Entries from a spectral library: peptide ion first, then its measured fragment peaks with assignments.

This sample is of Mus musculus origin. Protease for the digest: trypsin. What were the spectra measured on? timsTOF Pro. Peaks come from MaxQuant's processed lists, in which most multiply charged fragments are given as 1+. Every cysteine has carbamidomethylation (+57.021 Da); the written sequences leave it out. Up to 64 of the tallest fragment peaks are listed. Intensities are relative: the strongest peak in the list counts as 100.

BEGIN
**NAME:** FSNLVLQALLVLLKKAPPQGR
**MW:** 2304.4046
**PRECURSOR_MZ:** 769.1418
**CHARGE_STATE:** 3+
315.1660 | 5 [internal SNL]
327.2032 | 3 [internal NLV]
331.1408 | 4 [b3-H2O]
369.2119 | 3
417.2139 | 2
434.2402 | 9 [a4]
462.2333 | 21 [b4]
508.3116 | 2
516.2798 | 3
533.3051 | 5 [a5]
544.2742 | 7 [b5-NH3]
554.3017 | 18 [y5]
554.3548 | 2 [y10++]
561.3019 | 9 [b5]
625.3386 | 12 [y6]
657.3611 | 4 [b6-NH3]
660.9155 | 3
674.3844 | 7 [b6]
677.8257 | 2
697.2905 | 13
698.0355 | 3
712.7812 | 2
720.1197 | 3 [y20+++]
733.1662 | 2
862.5587 | 2
923.9878 | 3
931.4589 | 2
992.6221 | 3
1123.5999 | 2
1206.7681 | 2 [y11]
1305.6418 | 2
1432.9333 | 5 [y13]
1503.9716 | 15 [y14]
1505.8571 | 4
1632.0298 | 34 [y15]
1677.8292 | 3
1728.0804 | 4 [y16-NH3]
1745.1136 | 100 [y16]
1751.1136 | 4
1762.0496 | 4
1789.9594 | 5
1798.9724 | 2
1828.1527 | 2
1844.1816 | 60 [y17]
1929.0236 | 3
1947.9803 | 3
1957.2665 | 11 [y18]
1960.2590 | 4
1977.0201 | 8
2005.0902 | 2
2071.3035 | 13 [y19]
2073.3242 | 3
2090.0825 | 7
2135.0945 | 5
2153.1213 | 19
2158.3301 | 11 [y20]
2169.3037 | 4
2257.4473 | 7
2288.3882 | 12
2305.4036 | 43 [p]
2307.2134 | 28
2427.3186 | 2
2483.5957 | 2
2722.3662 | 2
END
Confidence: firm

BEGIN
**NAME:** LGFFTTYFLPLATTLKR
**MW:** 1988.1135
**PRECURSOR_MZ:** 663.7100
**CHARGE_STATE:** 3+
267.1490 | 2
273.1582 | 2
318.1791 | 3 [b3]
348.1545 | 3 [internal TTY-H2O]
366.1669 | 2 [internal TTY]
369.2124 | 2
412.1856 | 4 [internal TYF]
435.2031 | 2
437.2556 | 3
466.2584 | 3
477.2113 | 2
485.2354 | 4
495.2268 | 4
509.2490 | 2
513.2332 | 8 [internal FTTY]
517.3436 | 4 [y4]
536.2476 | 2
551.3087 | 2
580.3621 | 5 [y10++]
606.3261 | 2
618.3925 | 9 [y5]
626.3206 | 5
628.3609 | 2
649.3326 | 5 [b6-H2O]
660.2995 | 2
671.4163 | 2 [y6-H2O]
689.4290 | 22 [y6]
699.3093 | 4
802.5139 | 11 [y7]
805.4707 | 2
812.3910 | 2 [b7-H2O]
814.4264 | 3
830.4102 | 3 [b7]
881.5543 | 2 [y8-H2O]
882.5374 | 2 [y8-NH3]
899.5652 | 100 [y8]
910.5079 | 4
959.4648 | 3 [b8-H2O]
977.4703 | 2 [b8]
1012.6498 | 14 [y9]
1040.5732 | 2
1133.5873 | 2
1159.7146 | 4 [y10]
1181.5885 | 3
1194.6289 | 2
1213.6161 | 2
1232.5931 | 2
1261.6428 | 3
1262.6147 | 3
1300.7216 | 2
1306.6005 | 3
1308.6918 | 2
1322.7772 | 8 [y11]
1326.7200 | 31
1333.6813 | 3
1423.8262 | 12 [y12]
1447.7239 | 2
1511.8038 | 2
1524.8766 | 12 [y13]
1671.9441 | 9 [y14]
1800.9951 | 2 [y15-H2O]
1876.0406 | 6 [y16]
1990.0096 | 5
2554.3918 | 2
END
Confidence: firm